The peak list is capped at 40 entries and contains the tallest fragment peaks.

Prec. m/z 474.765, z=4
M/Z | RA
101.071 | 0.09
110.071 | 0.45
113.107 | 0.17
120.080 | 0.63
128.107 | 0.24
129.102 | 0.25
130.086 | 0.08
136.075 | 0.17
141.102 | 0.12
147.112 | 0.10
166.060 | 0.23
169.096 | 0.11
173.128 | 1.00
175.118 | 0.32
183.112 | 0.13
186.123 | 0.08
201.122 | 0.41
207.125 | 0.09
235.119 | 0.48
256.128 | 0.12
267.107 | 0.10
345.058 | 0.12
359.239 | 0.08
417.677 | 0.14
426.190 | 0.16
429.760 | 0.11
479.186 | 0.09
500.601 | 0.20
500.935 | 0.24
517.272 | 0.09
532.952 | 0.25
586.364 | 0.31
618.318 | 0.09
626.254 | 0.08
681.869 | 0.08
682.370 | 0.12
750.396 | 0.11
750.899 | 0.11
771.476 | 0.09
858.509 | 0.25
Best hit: VTVPHEDFISK(cam)LNAIR
Conf.: 0.90
Modified residues: carbamidomethylation on K11 | Molecular formula: C85H138N24O25 | Theoretical neutral mass: 1895.0265 Da | Matched intensity: 71% | Bonds covered: 9 of 15 | Order not shown by the fragments: V1-T2, E6-I9, L12-N13, A14-I15
Explained peaks:
175.118 y1
359.239 y3
586.364 y5
771.476 y6
858.509 y7
429.760 y7++
681.869 y11++
750.396 y12++
500.601 y12+++
532.952 y13+++
201.122 b2
183.112 b2-H2O
173.128 a2
207.125 internal PH-CO
235.119 internal PH
267.107 internal HE
479.186 internal PHED
626.254 internal PHEDF
110.071 Imm-H
120.080 Imm-F
500.935 y12+++ 13C
682.370 y11++ 13C
750.899 y12++ 13C

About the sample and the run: The proteins underwent trypsin digestion. These are HCD spectra acquired on Q Exactive.